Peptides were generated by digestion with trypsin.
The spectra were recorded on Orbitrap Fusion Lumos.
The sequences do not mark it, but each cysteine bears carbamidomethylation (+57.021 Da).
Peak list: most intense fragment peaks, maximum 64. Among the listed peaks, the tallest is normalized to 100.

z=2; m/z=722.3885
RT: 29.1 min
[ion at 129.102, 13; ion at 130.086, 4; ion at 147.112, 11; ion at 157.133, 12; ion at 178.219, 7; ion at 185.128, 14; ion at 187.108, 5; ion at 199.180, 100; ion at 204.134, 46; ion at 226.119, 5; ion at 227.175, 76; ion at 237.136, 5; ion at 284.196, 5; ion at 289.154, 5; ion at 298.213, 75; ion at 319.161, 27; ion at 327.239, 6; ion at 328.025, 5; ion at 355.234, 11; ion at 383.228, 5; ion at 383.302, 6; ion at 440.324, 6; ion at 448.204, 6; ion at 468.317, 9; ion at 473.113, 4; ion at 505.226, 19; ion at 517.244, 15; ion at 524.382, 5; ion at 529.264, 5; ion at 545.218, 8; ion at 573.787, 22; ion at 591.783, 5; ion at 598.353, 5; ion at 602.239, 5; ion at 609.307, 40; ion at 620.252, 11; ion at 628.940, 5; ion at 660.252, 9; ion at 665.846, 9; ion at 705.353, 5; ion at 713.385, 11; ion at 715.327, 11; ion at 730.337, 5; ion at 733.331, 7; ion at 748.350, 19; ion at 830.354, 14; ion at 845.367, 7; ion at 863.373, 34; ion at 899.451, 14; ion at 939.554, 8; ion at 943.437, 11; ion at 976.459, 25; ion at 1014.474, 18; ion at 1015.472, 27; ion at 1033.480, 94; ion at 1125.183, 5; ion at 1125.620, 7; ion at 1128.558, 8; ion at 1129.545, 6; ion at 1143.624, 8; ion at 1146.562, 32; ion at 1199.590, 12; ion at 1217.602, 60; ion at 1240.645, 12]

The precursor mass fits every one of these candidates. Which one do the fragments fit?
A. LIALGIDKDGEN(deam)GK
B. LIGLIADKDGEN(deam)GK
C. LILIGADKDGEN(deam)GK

Option A: LIALGIDKDGEN(deam)GK.

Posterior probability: 99%
Marked peaks:
- 129.102: y1-H2O+
- 130.086: y1-NH3+
- 147.112: y1+
- 157.133: internal-IA-CO
- 185.128: internal-IA
- 187.108: y2-NH3+
- 199.180: a2+
- 204.134: y2+
- 227.175: b2+
- 284.196: internal-LGI
- 298.213: b3+
- 319.161: y3+
- 355.234: internal-IALG
- 440.324: a5+
- 448.204: y4+
- 468.317: b5+
- 505.226: y5+
- 517.244: y10++
- 573.787: y11++
- 602.239: y6-H2O+
- 609.307: y12++
- 620.252: y6+
- 665.846: y13++
- 713.385: precursor-H2O++
- 730.337: y7-H2O+
- 748.350: y7+
- 845.367: y8-H2O+
- 863.373: y8+
- 939.554: b9+
- 976.459: y9+
- 1015.472: y10-H2O+
- 1033.480: y10+
- 1125.620: b11+
- 1128.558: y11-H2O+
- 1129.545: y11-NH3+
- 1146.562: y11+
- 1199.590: y12-H2O+
- 1217.602: y12+
- 1240.645: b12+